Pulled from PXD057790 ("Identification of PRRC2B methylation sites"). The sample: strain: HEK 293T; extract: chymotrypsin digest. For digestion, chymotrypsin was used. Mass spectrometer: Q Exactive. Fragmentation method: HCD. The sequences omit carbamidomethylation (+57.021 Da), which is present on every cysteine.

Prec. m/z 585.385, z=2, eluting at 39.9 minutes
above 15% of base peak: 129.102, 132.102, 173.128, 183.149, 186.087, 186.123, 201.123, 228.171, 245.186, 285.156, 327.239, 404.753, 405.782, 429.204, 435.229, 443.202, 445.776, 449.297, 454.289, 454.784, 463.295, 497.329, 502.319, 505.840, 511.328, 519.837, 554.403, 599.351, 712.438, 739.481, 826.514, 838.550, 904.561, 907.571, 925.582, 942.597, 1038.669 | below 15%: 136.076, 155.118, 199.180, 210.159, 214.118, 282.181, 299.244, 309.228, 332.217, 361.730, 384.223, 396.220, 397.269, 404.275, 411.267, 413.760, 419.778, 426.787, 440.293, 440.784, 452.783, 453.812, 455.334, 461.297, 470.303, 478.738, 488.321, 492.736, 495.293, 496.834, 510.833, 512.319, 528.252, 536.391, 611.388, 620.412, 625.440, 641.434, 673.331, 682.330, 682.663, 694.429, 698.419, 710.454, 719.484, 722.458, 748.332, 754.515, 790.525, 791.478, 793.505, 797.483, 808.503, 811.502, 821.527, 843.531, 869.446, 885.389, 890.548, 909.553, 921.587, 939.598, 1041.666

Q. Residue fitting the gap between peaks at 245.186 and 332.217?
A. Delta = 87.031; match: serine (S) (residue mass 87.032).

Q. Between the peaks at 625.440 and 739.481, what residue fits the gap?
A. The interval measures 114.041 and matches asparagine (N), residue mass 114.043.

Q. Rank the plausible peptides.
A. KVVKVANVSLL - secure, 99%

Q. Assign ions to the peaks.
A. y1 at 132.102; y2 at 245.186; y3 at 332.217; y8 at 843.531; y9 at 942.597; y10 at 1041.666; b2 at 228.171; b3 at 327.239; b4 at 455.334; b5 at 554.403; b6 at 625.440; b7 at 739.481; b8 at 838.550; b8(2+) at 419.778; b9 at 925.582; b9(2+) at 463.295; b10 at 1038.669; b10(2+) at 519.837; b2-18 at 210.159; b3-18 at 309.228; b5-18 at 536.391; b7-17 at 722.458; b7-17(2+) at 361.730; b8-17 at 821.527; b8-17(2+) at 411.267; b9-18 at 907.571; b9-18(2+) at 454.289; b9-17(2+) at 454.784; b10-18(2+) at 510.833; b10-17(2+) at 511.328; a3 at 299.244; internal-SL-28 at 173.128; internal-AN at 186.087; internal-NV-28 at 186.123; internal-SL at 201.123; internal-NV at 214.118; internal-VAN at 285.156; internal-VANV at 384.223

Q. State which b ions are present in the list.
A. b2, b3, b4, b5, b6, b7, b8, b9 and b10.

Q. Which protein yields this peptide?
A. Small ribosomal subunit protein uS12 (RPS23, P62266), residues 121 to 131.

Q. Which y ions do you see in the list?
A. y1, y2, y3, y8, y9 and y10.

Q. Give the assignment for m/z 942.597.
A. m/z 942.597, ion y9, the last 9 residues (VKVANVSLL), charge 1+.